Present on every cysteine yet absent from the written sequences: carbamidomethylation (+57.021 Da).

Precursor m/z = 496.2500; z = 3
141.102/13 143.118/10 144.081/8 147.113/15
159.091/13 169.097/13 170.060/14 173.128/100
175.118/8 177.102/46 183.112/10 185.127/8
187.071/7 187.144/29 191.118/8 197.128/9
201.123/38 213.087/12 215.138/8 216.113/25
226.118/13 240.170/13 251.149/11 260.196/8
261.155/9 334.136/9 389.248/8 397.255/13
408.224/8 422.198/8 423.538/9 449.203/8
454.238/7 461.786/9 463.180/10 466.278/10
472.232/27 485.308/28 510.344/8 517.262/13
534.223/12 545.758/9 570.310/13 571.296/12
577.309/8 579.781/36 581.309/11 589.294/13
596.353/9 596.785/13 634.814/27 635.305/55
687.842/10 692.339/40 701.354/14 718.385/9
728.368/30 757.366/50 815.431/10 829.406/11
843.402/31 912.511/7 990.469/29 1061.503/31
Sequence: SLQPAFDFDRYK
Confidence: high
Molecular formula: C69H99N17O20
Theoretical neutral mass: 1485.7252 Da
Precursor error: +2.0 ppm
Share of listed intensity explained: 44%
Cleavages seen: 10 of 11
Protein: Zinc finger C3HC-type protein 1 (ZC3HC1, Q86WB0)
Residues the ladder does not order: S1-L2
Identified fragments:
141.102 → internal-PA-CO
147.113 → y1
169.097 → internal-PA
173.128 → a2
183.112 → b2-H2O
201.123 → b2
226.118 → internal-QP
408.224 → b4-H2O
422.198 → y6 2+
466.278 → y3
579.781 → y9 2+
581.309 → y4
589.294 → b10 2+
634.814 → y10-H2O 2+
635.305 → y10-NH3 2+
728.368 → y5
843.402 → y6
990.469 → y7
1061.503 → y8

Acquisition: Sample species: Homo sapiens. Conditions of this sample: strain: U2OS; material: whole cell lysate; method: SILAC (light vs heavy arginine), Q Exactive Top10 DDA. The technique used to fragment the peptides was HCD.